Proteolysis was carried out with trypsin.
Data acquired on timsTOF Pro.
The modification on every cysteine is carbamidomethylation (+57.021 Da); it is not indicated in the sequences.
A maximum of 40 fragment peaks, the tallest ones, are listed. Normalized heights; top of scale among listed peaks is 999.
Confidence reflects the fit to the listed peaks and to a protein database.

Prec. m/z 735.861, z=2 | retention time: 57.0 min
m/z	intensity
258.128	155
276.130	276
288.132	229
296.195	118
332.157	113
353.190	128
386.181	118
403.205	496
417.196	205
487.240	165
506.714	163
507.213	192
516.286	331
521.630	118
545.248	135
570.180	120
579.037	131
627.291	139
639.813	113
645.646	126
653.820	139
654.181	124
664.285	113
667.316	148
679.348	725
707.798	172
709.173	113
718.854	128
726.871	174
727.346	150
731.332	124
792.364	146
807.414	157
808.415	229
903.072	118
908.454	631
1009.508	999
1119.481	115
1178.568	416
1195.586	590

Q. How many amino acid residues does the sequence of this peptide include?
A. 12 residues in total.

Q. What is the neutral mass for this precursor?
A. The expression (m/z − 1.00728) × 2 evaluates to 1469.707 Da.

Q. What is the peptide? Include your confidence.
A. FQWTTQYIGGNR - very high

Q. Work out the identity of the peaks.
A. 403.205 = y4, 516.286 = y5, 679.348 = y6, 807.414 = y7, 908.454 = y8, 1009.508 = y9, 1195.586 = y10, 276.130 = b2, 792.364 = b6, 386.181 = y4-17, 1178.568 = y10-17, 653.820 = y11-17(2+), 258.128 = b2-18, 545.248 = b4-18, 727.346 = parent-17(2+), 288.132 = int(WT)

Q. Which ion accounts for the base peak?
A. Peak at m/z 1009.508, assigned y9: the last 9 residues (TTQYIGGNR), charge 1+.

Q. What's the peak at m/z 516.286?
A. m/z 516.286 corresponds to y5, i.e. the last 5 residues (IGGNR), charge 1+.

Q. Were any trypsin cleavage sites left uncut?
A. Missed cleavages: none.

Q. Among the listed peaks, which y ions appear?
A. y4, y5, y6, y7, y8, y9 and y10.